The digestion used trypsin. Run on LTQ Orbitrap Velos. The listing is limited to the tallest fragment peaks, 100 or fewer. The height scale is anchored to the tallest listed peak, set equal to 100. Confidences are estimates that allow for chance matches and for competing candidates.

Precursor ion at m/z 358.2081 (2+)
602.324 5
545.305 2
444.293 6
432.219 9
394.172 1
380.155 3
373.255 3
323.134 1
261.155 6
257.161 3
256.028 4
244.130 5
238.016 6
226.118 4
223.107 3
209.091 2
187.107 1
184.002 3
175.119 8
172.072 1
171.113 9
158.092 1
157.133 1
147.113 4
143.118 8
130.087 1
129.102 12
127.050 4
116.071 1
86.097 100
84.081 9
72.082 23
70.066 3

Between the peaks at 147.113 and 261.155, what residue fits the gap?
Subtraction gives 114.042, which matches the residue mass of asparagine (N) (114.043).

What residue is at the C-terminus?
It is lysine (K).

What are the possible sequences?
LGLGNNK, 99%

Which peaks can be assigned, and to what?
147.113 → y1
261.155 → y2
432.219 → y4
545.305 → y5
602.324 → y6
171.113 → b2
129.102 → y1-H2O
130.087 → y1-NH3
244.130 → y2-NH3
143.118 → a2
172.072 → internal GN
84.081 → imm(K-NH3)
86.097 → imm(L/I)

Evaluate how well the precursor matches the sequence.
The calculated m/z comes out at 358.2085, for an error of -1.1 ppm.

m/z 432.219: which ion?
The peak at m/z 432.219 is the ion y4, which here means the last 4 residues (GNNK), charge 1+.